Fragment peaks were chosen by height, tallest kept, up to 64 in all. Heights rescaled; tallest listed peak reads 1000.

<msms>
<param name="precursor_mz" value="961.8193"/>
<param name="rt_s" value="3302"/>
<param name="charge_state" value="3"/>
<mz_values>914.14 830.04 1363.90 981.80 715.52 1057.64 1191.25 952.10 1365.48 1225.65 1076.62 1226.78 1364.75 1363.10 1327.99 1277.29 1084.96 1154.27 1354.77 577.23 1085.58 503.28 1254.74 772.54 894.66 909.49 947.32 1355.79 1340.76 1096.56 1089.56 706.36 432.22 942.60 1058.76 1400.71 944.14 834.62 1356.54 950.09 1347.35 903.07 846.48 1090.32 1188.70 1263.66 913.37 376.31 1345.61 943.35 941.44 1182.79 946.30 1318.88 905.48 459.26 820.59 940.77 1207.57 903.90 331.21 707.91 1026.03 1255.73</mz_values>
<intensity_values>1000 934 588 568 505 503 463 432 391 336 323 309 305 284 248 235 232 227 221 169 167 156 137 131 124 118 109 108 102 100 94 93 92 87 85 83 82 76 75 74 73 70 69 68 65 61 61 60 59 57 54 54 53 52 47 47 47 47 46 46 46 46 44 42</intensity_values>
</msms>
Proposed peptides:
1. (+229.16)-TTAPDQVDK(+229.16)EDEDFQESNK(+229.16) 0.99
Mods: a TMT 6/10/11-plex tag on the N-terminus, a TMT 6/10/11-plex tag on K9 and a TMT 6/10/11-plex tag on K19 | Elemental formula: C114[13C]12H198N27[15N]3O46 | Monoisotopic mass: 2882.4390 Da | Explained intensity: 61% | Bond coverage: 15 of 18 | Protein's organism: Homo sapiens | Specificity: one end was not made by the enzyme | Stretches of unproven order: P4-D5, Q6-V7, S17-N18
Assigned peaks:
376.31 → y1 +K(+229.16)
577.23 → y3 +SN
706.36 → y4 +E
834.62 → y5 +Q
981.80 → y6 +F
1096.56 → y7 +D
1225.65 → y8 +E
1340.76 → y9 +D
914.14 → y11++ +K(+229.16)E
1084.96 → y14++ +QVD
1191.25 → y16++ +PD
1277.29 → y18++ +TA
331.21 → b1 +(+229.16)-T
432.22 → b2 +T
503.28 → b3 +A
715.52 → b5 +PD
942.60 → b7 +QV
1057.64 → b8 +D
707.91 → b9++ +K(+229.16)
772.54 → b10++ +E
830.04 → b11++ +D
894.66 → b12++ +E
952.10 → b13++ +D
1089.56 → b15++ +FQ
1154.27 → b16++ +E
1254.74 → b18++ +SN
1207.57 → y8-H2O
1188.70 → b17-H2O++
1058.76 → b8 iso1

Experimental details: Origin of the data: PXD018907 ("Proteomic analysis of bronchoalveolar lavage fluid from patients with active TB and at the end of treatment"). Source organism: Homo sapiens. Sample details: material: bronchoalveolar lavage fluid supernatant; mixed groups: active TB pretreatment and end of treatment in one TMT set; extract: albumin and IgG depleted, C18 StageTip fractionated peptides; fraction: fraction 3. Proteins were subjected to digestion with trypsin. Instrument = Orbitrap Fusion Lumos; fragmentation = CID. MS2 resolution: low (0.5 m/z tolerance).